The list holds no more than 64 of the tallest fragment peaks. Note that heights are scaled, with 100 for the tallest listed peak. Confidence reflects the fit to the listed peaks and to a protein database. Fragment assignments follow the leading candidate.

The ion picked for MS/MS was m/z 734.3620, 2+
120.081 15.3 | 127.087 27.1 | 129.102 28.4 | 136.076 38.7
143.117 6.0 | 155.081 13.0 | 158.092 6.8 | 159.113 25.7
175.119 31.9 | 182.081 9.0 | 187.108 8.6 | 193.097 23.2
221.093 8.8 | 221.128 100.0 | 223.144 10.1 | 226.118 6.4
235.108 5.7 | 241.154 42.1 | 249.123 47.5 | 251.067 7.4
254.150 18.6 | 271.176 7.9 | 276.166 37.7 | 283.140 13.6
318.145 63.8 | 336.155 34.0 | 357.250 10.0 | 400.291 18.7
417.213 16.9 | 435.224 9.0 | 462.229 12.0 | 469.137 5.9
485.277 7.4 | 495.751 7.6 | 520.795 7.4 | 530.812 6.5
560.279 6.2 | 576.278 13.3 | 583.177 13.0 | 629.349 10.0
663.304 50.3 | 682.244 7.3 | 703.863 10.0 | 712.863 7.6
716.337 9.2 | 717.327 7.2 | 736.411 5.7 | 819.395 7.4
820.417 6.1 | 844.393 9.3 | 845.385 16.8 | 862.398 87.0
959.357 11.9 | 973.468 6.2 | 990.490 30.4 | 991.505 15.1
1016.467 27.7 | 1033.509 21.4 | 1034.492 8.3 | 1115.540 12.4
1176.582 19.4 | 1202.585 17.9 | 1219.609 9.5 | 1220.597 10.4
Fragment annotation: a2 221.128; y8 862.398; b3-H2O 318.145; y6 663.304; b2 249.123; y2 276.166; b3 336.155; y1 175.119; y9-NH3 1016.467; int SV-CO 159.113; y9 1033.509; y11-NH3 1202.585; b4-H2O 417.213; y8-NH3 845.385; imm. F 120.081; y5 576.278; y10-NH3 1115.540; y4 462.229; y11 1219.609; y8-H2O 844.393; y7-H2O 716.337; b4 435.224; int SV 187.108; int VK[Carbamyl] 271.176; y7-NH3 717.327; y1-NH3 158.092; int FS 235.108
Peptide call: TFSVK[Carbamyl]QASNGETR (very likely, 90%)
PTMs: carbamylation on K5
Chemical formula: C60H98N20O23
Theoretical neutral mass: 1466.7114 Da
Error: -1.3 ppm
Explained intensity: 59%
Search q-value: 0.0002
Residues whose order the peaks leave open: T1-F2, Q6-A7, G10-E11

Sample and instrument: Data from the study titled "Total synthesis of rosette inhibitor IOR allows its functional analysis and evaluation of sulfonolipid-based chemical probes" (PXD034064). The study examines the function and protein binding partners of the bacterial sulfonolipid IOR-1A, an inhibitor of rosette formation in the choanoflagellate Salpingoeca rosetta. Synthetic photoaffinity IOR probes were applied to live cells or lysates of S. rosetta and of the bacteria Algoriphagus machipongonensis and Echinicola pacifica. After UV crosslinking, probe-bound proteins were enriched and identified by chemical proteomics. Digestion was done with trypsin.